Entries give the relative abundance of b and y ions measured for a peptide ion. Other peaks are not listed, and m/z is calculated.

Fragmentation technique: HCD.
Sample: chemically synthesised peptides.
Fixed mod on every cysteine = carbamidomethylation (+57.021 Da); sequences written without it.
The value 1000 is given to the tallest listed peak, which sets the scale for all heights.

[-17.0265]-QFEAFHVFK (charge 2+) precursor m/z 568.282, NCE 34
> 147.113:690 <y1>
> 259.108:760 <b2>
> 265.658:70 <y4++>
> 294.181:880 <y2>
> 339.192:100 <y5++>
> 374.711:210 <y6++>
> 388.150:1000 <b3>
> 393.250:550 <y3>
> 439.232:90 <y7++>
> 459.187:380 <b4>
> 512.766:30 <y8++>
> 530.309:610 <y4>
> 606.256:40 <b5>
> 677.377:460 <y5>
> 743.315:440 <b6>
> 748.414:430 <y6>
> 842.383:180 <b7>
> 877.457:160 <y7>
> 989.452:50 <b8>

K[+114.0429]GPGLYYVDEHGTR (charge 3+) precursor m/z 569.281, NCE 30
> 175.119:50 <y1>
> 235.627:150 <y4++>
> 276.167:30 <y2>
> 300.167:190 <b2>
> 333.188:270 <y3>
> 357.662:130 <y6++>
> 365.698:20 <b6++>
> 397.219:20 <b3>
> 407.196:180 <y7++>
> 447.229:40 <b7++>
> 454.241:40 <b4>
> 470.247:330 <y4>
> 488.728:170 <y8++>
> 554.277:20 <b9++>
> 567.325:260 <b5>
> 570.259:190 <y9++>
> 599.290:250 <y5>
> 626.801:80 <y10++>
> 655.312:110 <y11++>
> 687.328:20 <b11++>
> 703.839:1000 <y12++>
> 714.317:840 <y6>
> 715.839:10 <b12++>
> 730.388:420 <b6>
> 732.349:390 <y13++>
> 813.385:500 <y7>
> 893.452:240 <b7>
> 976.448:410 <y8>
> 992.520:30 <b8>
> 1107.547:50 <b9>
> 1139.512:210 <y9>
> 1236.589:10 <b10>
> 1252.596:20 <y10>
> 1309.617:50 <y11>

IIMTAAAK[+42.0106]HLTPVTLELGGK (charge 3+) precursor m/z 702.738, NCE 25
> 227.175:220 <b2>
> 358.216:10 <b3>
> 374.240:10 <y4>
> 457.271:100 <y9++>
> 459.264:10 <b4>
> 597.339:60 <b11++>
> 632.867:20 <y12++>
> 717.414:20 <y7>
> 717.919:10 <y13++>
> 753.438:50 <y14++>
> 788.956:120 <y15++>
> 824.475:140 <y16++>
> 874.999:290 <y17++>
> 913.535:160 <y9>
> 940.519:1000 <y18++>
> 952.040:20 <b18++>
> 997.061:90 <y19++>
> 1014.583:30 <y10>
> 1127.667:20 <y11>
> 1193.671:40 <b11>

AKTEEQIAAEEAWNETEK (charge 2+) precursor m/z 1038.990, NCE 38
> 147.113:360 <y1>
> 200.139:780 <b2>
> 276.155:250 <y2>
> 301.187:230 <b3>
> 377.203:590 <y3>
> 430.230:120 <b4>
> 506.246:480 <y4>
> 559.272:260 <b5>
> 620.289:1000 <y5>
> 687.331:240 <b6>
> 800.415:230 <b7>
> 806.368:570 <y6>
> 871.452:150 <b8>
> 877.405:480 <y7>
> 942.489:50 <b9>
> 1006.448:310 <y8>
> 1071.532:60 <b10>
> 1135.490:170 <y9>
> 1200.574:50 <b11>
> 1206.527:270 <y10>
> 1271.611:60 <b12>
> 1277.564:530 <y11>
> 1390.649:110 <y12>

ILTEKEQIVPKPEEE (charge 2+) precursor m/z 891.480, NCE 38
> 148.060:90 <y1>
> 227.175:240 <b2>
> 277.103:110 <y2>
> 328.223:100 <b3>
> 406.146:40 <y3>
> 457.266:50 <b4>
> 503.198:1000 <y4>
> 585.361:30 <b5>
> 631.293:120 <y5>
> 663.351:20 <y11++>
> 714.403:110 <b6>
> 728.346:390 <y6>
> 827.415:90 <y7>
> 842.462:120 <b7>
> 940.499:20 <y8>
> 955.546:50 <b8>
> 1054.614:20 <b9>
> 1068.557:10 <y9>
> 1197.600:20 <y10>
> 1325.695:10 <y11>

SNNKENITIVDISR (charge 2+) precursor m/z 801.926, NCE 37
> 175.119:360 <y1>
> 202.082:480 <b2>
> 262.151:170 <y2>
> 316.125:90 <b3>
> 375.235:1000 <y3>
> 444.220:60 <b4>
> 490.262:290 <y4>
> 573.263:220 <b5>
> 589.330:320 <y5>
> 644.367:60 <y11++>
> 687.306:80 <b6>
> 702.414:270 <y6>
> 800.390:30 <b7>
> 803.462:1000 <y7>
> 901.437:20 <b8>
> 916.546:340 <y8>
> 1030.589:850 <y9>
> 1159.632:800 <y10>
> 1287.727:110 <y11>
> 1401.770:40 <y12>

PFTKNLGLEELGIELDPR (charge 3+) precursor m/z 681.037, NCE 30
> 175.119:30 <y1>
> 245.128:40 <b2>
> 272.172:1000 <y2>
> 346.176:30 <b3>
> 371.708:10 <y6++>
> 387.199:30 <y3>
> 436.255:20 <b8++>
> 456.761:20 <y8++>
> 500.283:90 <y4>
> 500.777:50 <b9++>
> 565.298:90 <b10++>
> 588.314:40 <b5>
> 621.840:30 <b11++>
> 629.325:240 <y5>
> 650.351:50 <b12++>
> 701.398:80 <b6>
> 742.409:110 <y6>
> 758.420:60 <b7>
> 784.420:10 <y14++>
> 799.431:500 <y7>
> 871.504:80 <b8>
> 885.470:20 <b16++>
> 912.515:90 <y8>
> 1000.546:70 <b9>
> 1041.557:40 <y9>
> 1129.589:120 <b10>
> 1170.600:30 <y10>
> 1242.673:20 <b11>
> 1299.694:40 <b12>

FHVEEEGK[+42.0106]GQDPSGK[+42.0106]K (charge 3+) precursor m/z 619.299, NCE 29
> 147.113:70 <y1>
> 279.666:250 <y5++>
> 285.135:200 <b2>
> 317.218:40 <y2>
> 337.179:40 <y6++>
> 374.240:110 <y3>
> 384.203:160 <b3>
> 429.719:10 <y8++>
> 461.272:110 <y4>
> 499.733:80 <b8++>
> 513.246:100 <b4>
> 514.772:50 <y9++>
> 528.243:80 <b9++>
> 558.325:1000 <y5>
> 642.288:170 <b5>
> 649.786:40 <b11++>
> 673.352:420 <y6>
> 771.331:180 <b6>
> 801.410:100 <y7>
> 828.352:150 <b7>
> 858.432:500 <y8>
> 998.458:250 <b8>
> 1055.479:100 <b9>
> 1298.565:60 <b11>